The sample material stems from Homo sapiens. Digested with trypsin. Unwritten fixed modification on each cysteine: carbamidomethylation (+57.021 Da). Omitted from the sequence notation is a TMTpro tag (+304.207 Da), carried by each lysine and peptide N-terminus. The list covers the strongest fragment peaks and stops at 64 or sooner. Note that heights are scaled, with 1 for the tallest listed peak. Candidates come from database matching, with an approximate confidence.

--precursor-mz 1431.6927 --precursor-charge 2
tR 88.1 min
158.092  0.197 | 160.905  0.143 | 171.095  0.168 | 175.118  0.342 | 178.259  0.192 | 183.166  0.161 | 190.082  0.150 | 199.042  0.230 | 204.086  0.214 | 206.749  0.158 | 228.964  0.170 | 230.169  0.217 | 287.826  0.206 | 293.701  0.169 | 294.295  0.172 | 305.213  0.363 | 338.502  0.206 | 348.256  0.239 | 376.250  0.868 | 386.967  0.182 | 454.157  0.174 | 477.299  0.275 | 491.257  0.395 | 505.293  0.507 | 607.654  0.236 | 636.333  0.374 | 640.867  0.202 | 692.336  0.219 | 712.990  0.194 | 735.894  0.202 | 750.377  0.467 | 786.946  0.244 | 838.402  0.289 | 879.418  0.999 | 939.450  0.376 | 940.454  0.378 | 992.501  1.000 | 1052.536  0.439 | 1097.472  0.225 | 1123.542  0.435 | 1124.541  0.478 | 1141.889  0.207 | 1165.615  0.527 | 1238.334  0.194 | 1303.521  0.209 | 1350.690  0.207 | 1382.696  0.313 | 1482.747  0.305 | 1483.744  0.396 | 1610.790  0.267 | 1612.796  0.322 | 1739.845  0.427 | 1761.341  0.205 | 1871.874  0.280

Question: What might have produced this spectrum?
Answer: AEMNELMEQTSEIITFAESGTAR (confidence 99%)

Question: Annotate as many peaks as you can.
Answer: b(6) 992.501 | b(5) 879.418 | b(1) 376.250 | y(11) 1165.615 | b(2) 505.293 | b(7) isotope 1124.541 | b(4) 750.377 | y(10) 1052.536 | b(7) 1123.542 | y(16) 1739.845 | y(14) isotope 1483.744 | y(5) 491.257 | y(9) isotope 940.454 | y(9) 939.450 | b(3) 636.333 | cleaved tag 305.213 | y(1) 175.118 | y(14) 1482.747 | y(8) 838.402 | a(2) 477.299 | y(15) 1610.790 | a(1) 348.256 | y(1)-NH3 158.092

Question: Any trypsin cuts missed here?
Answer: No missed sites.

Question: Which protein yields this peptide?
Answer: Inhibin beta A chain (INHBA, P08476), residues 111 to 133.

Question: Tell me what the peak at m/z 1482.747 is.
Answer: Peak at m/z 1482.747, assigned y(14): the last 14 residues (TSEIITFAESGTAR), charge 1+.

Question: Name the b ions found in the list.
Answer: b1, b2, b3, b4, b5, b6 and b7.